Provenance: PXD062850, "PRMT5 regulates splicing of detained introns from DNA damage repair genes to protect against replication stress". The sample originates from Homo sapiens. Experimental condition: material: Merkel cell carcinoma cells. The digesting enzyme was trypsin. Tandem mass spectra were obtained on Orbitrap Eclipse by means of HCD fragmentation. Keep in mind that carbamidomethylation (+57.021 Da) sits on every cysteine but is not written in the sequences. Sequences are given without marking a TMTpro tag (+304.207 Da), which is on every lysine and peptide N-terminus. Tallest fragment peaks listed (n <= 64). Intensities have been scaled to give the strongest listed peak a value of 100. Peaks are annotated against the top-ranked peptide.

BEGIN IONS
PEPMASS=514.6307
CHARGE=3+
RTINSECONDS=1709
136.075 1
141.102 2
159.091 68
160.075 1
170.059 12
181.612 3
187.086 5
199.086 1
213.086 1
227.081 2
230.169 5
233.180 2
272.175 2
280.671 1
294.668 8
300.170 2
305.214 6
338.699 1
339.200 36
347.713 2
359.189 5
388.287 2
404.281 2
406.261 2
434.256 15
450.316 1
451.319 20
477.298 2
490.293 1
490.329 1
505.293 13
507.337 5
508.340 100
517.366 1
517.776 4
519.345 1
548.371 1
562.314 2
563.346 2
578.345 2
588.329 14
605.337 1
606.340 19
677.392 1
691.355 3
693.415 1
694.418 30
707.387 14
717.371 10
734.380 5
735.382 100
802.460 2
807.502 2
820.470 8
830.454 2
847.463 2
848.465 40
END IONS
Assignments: 159.091 = imm(W); 272.175 = int LW-CO; 300.170 = int LW; 305.214 = tag ion; 339.200 = y_3-NH3++; 347.713 = y_3++; 406.261 = a_1; 434.256 = b_1; 451.319 = y_1; 477.298 = a_2; 490.329 = y_2-H2O; 505.293 = b_2; 508.340 = y_2; 578.345 = a_3; 588.329 = b_3-H2O; 606.340 = b_3; 677.392 = y_3-NH3; 694.418 = y_3; 707.387 = a_4; 717.371 = b_4-H2O; 735.382 = b_4; 807.502 = y_4; 820.470 = a_5; 830.454 = b_5-H2O; 848.465 = b_5
First choice: EATELWGK, probability 99%
Mods: only the fixed ones | Molecular formula: C58[13C]14H114N12[15N]4O20 | Precursor mass error: -2.8 ppm | Share of listed intensity explained: 85% | Protein match: Retinoid-inducible serine carboxypeptidase (SCPEP1, Q9HB40) | Position in protein: 248-255 | Species: Homo sapiens | Precursor neutral mass: 1540.870 Da